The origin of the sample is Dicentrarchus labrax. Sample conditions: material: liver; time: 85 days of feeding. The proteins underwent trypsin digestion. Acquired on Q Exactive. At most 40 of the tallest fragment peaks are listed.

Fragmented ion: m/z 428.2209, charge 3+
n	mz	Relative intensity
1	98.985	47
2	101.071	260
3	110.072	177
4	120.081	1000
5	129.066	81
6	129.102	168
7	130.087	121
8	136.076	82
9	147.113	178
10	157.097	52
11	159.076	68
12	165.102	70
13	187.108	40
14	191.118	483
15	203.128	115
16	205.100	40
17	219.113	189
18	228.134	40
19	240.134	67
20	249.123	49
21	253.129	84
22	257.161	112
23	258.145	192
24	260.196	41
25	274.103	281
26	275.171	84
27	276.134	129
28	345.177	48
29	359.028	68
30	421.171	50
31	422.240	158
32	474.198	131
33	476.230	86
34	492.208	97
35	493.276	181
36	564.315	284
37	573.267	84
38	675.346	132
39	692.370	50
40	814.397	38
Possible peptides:
1. AFTGDVQAAFQK - 0.99
Mods: none
Molecular formula: C58H87N15O18
Monoisotopic mass: 1281.6354 Da
Explained intensity: 80%
Bonds covered: 8 of 11
Order taken from the database: A1-F2, T3-D5
Fragment annotation: imm Q 101.071 | imm F 120.081 | y1-H2O 129.102 | y1-NH3 130.087 | y1 147.113 | int TG 159.076 | a2 191.118 | b2 219.113 | int VQ 228.134 | int FT 249.123 | y2-H2O 257.161 | y2-NH3 258.145 | int TGD 274.103 | y2 275.171 | int FQ 276.134 | int FTGD 421.171 | y3 422.240 | b5-H2O 474.198 | b5 492.208 | y4 493.276 | y5 564.315 | b6-H2O 573.267 | y6-NH3 675.346 | y6 692.370